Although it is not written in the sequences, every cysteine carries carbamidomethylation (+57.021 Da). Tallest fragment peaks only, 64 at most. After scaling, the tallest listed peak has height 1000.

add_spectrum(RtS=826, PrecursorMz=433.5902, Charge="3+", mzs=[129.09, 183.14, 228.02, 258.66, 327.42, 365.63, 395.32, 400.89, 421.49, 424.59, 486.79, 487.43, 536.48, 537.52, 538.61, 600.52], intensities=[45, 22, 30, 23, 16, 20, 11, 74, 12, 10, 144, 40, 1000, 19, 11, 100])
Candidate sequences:
#1 VKVIEVDRQGR - 0.99
Modifications: none; Formula: C55H99N19O17; Mass error: +1.6 ppm; Cleavages seen: 4 of 10; Order taken from the database: I4-D7, R8-R11
Ions assigned: y4^2+ (258.66) | y8^2+ (486.79) | y9^2+ (536.48) | y10^2+ (600.52) | y10^3+ (400.89) | b2 (228.02)

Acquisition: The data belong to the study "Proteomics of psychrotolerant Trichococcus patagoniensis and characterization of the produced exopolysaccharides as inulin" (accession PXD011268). Species: Trichococcus patagoniensis. Sample details: strain: DSM 18806T; material: cells; treatment: growth at 0 °C; extract: French press lysate, in-gel tryptic digest; fraction: gel slice b. Proteolytic enzyme: trypsin. Instrument: LTQ Orbitrap; fragmentation: CID. Fragment tolerance: 0.5 m/z.